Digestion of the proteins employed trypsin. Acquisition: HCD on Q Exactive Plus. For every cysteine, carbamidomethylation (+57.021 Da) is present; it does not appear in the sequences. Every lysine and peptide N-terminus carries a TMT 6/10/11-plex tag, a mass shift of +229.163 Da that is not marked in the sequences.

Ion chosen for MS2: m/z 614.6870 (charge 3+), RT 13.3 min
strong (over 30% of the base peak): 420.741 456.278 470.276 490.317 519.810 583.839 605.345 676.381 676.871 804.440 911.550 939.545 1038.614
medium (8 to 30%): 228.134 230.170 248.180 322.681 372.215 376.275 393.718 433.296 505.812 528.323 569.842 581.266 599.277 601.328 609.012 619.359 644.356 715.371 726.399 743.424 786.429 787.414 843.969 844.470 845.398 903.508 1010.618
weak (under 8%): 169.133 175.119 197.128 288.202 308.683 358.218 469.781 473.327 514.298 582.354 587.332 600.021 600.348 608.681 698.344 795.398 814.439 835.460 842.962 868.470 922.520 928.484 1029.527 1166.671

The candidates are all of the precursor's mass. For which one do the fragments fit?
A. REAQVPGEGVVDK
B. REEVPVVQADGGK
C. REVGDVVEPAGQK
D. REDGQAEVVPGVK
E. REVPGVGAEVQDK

(B)

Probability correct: 0.99
Matched peaks: 376.275 y1, 433.296 y2, 490.317 y3, 605.345 y4, 676.381 y5, 804.440 y6, 903.508 y7, 644.356 b3, 322.681 b3^2+, 743.424 b4, 372.215 b4^2+, 420.741 b5^2+, 939.545 b6, 470.276 b6^2+, 1038.614 b7, 519.810 b7^2+, 1166.671 b8, 583.839 b8^2+, 619.359 b9^2+, 676.871 b10^2+, 587.332 y4-H2O, 786.429 y6-H2O, 787.414 y6-NH3, 393.718 y6-H2O^2+, 726.399 b4-NH3, 922.520 b6-NH3, 911.550 a6, 1010.618 a7, 608.681 parent-H2O^3+, 609.012 parent-NH3^3+, 169.133 int. VP-CO, 197.128 int. VP, 228.134 int. VQ, 230.170 whole tag